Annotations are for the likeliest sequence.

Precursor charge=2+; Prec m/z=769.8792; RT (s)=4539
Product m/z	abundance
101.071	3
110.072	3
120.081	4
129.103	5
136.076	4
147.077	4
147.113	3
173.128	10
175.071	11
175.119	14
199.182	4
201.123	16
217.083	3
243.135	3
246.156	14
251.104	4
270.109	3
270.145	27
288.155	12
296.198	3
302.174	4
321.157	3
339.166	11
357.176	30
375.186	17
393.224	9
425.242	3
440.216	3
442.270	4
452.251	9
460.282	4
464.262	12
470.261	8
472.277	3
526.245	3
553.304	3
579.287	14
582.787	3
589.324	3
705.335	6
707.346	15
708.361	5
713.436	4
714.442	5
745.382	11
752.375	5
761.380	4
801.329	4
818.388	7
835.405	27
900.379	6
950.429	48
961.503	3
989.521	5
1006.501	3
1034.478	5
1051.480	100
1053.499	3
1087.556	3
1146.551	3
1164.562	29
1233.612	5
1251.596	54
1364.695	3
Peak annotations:
immonium Q: 101.07
immonium F: 120.08
a2: 147.08
internal-SI-CO: 173.13
b2: 175.07
y1: 175.12
internal-SI: 201.12
internal-TD: 217.08
y2: 246.16
b3-H2O: 270.15
b3: 288.16
b4-H2O: 357.18
b4: 375.19
y3: 393.22
y4: 464.26
b5-H2O: 470.26
y9 2+: 526.25
y5: 579.29
y10 2+: 582.79
b6: 589.32
y6: 707.35
y7: 835.41
y8: 950.43
y9: 1051.48
y10-H2O: 1146.55
y10: 1164.56
y11: 1251.60
Suggested sequence: SSISLTDQQDAFAR [99%]
Formula: C64H103N19O25
Theoretical neutral mass: 1537.7372 Da
Precursor mass error: +4.3 ppm
Intensity explained: 75%
Precursor neutral mass: 1537.744 Da
Residues whose order the peaks leave open: none

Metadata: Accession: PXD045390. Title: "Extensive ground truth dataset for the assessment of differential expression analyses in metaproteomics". Proteins were cut into peptides with trypsin. How were the spectra acquired? On Orbitrap Exploris 480, using HCD.